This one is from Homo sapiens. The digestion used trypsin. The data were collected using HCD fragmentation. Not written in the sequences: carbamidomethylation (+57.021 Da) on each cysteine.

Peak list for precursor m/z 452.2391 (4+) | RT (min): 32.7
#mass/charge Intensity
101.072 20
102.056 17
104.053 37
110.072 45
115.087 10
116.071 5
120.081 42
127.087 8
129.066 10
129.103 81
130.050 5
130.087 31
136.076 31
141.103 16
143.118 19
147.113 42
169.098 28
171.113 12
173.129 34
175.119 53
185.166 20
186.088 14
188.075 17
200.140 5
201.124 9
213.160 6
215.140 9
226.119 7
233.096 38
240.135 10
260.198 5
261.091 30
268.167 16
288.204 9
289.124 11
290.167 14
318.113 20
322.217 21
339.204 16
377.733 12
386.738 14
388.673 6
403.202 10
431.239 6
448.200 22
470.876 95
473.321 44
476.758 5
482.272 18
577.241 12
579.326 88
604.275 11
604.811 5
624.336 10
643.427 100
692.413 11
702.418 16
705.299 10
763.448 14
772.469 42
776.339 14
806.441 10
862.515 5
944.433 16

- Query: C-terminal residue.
  Lysine (K).

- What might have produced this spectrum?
  RGSM[+15.9949]EQAPAVALPPTHK
How sure: near certain, 99%

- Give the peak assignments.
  [(147.113, "y1"), (482.272, "y4"), (579.326, "y5"), (290.167, "y5^2"), (692.413, "y6"), (763.448, "y7"), (862.515, "y8"), (448.200, "b4"), (577.241, "b5"), (289.124, "b5^2"), (705.299, "b6"), (776.339, "b7"), (388.673, "b7^2"), (944.433, "b9"), (129.103, "y1-18"), (130.087, "y1-17"), (240.135, "int(APA)"), (268.167, "int(PAV)"), (339.204, "int(APAV)"), (101.072, "imm(Q)"), (102.056, "imm(E)"), (104.053, "imm(M)"), (110.072, "imm(H)")]

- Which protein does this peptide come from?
  RelA-associated inhibitor (PPP1R13L, Q8WUF5), residues 524 to 540.

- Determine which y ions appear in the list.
  y1, y4, y5, y6, y7 and y8.

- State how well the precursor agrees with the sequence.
  From the calculated m/z, 452.2386, an error of +1.0 ppm follows.